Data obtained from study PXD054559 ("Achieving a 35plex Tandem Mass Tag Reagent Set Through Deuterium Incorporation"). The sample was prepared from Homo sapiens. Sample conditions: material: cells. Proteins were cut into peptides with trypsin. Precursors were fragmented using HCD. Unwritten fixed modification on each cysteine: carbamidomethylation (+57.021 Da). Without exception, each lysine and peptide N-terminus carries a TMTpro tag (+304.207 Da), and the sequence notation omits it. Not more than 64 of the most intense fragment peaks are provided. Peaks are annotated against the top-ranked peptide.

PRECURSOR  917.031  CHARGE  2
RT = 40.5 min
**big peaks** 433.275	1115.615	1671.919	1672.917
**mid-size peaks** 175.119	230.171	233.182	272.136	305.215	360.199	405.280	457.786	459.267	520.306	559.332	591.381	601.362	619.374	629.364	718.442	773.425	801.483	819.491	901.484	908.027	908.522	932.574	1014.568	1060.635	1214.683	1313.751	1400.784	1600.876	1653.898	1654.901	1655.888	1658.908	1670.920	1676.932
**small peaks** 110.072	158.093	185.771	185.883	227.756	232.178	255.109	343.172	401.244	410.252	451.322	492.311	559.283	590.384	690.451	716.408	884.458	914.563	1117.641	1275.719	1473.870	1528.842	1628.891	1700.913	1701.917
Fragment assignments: b1 at 433.275, y11 at 1115.615, y14 at 1400.784, y12 at 1214.683, b3 at 619.374, b4 at 718.442, y1 at 175.119, b2 at 520.306, b5 at 819.491, y8 at 773.425, y9 at 901.484, y10 at 1014.568, a3 at 591.381, y13 at 1313.751, whole tag at 305.215, p-NH3^2 at 908.522, b6 at 932.574, a1 at 405.280, y2-NH3 at 272.136, b5-H2O at 801.483, y3 at 360.199, y4 at 459.267, p-H2O^2 at 908.027, b7 at 1060.635, b3-H2O at 601.362, b6-H2O at 914.563, a4 at 690.451, y9-NH3 at 884.458, a2 at 492.311, b12 at 1473.870, y7 at 716.408, y1-NH3 at 158.093, y3-NH3 at 343.172, b10 at 1275.719
Putative peptide: QSVVTLQGSAVVANR
How sure: high, 99%
Also possible: none in contention
PTMs: only the fixed ones; Theoretical neutral mass: 1832.0441 Da; Matched intensity: 54%; Bond coverage: 12 of 14; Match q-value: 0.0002; Source protein: Protein phosphatase Slingshot homolog 3 (SSH3, Q8TE77); Position in protein: 601-615; Order not shown by the fragments: S9-A10, A13-N14